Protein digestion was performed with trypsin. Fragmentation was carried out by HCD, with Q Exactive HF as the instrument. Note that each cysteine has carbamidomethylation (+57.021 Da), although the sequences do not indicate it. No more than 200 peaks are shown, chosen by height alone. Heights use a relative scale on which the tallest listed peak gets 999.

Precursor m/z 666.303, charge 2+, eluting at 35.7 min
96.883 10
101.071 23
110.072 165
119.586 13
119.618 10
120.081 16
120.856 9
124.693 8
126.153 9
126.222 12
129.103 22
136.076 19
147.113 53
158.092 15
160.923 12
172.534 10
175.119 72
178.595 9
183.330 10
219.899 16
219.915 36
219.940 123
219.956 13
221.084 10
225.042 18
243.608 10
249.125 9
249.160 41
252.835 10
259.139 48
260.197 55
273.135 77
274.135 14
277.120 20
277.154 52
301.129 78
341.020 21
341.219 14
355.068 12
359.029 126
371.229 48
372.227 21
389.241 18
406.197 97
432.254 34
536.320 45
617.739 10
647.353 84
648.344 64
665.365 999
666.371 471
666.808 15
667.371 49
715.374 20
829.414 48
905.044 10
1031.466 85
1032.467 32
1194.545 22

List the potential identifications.
HYSDNPADAVSR [almost certain, 99%]

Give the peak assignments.
175.119 y1 | 432.254 y4 | 715.374 y7 | 829.414 y8 | 1031.466 y10 | 1194.545 y11 | 301.129 b2 | 158.092 y1-NH3 | 273.135 a2 | 110.072 imm(H) | 136.076 imm(Y) | 1032.467 y10 13C

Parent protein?
NAD kinase 2, mitochondrial (Nadk2, A0A0B4KEG0), residues 162 to 173.

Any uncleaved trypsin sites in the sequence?
Missed cleavages: none.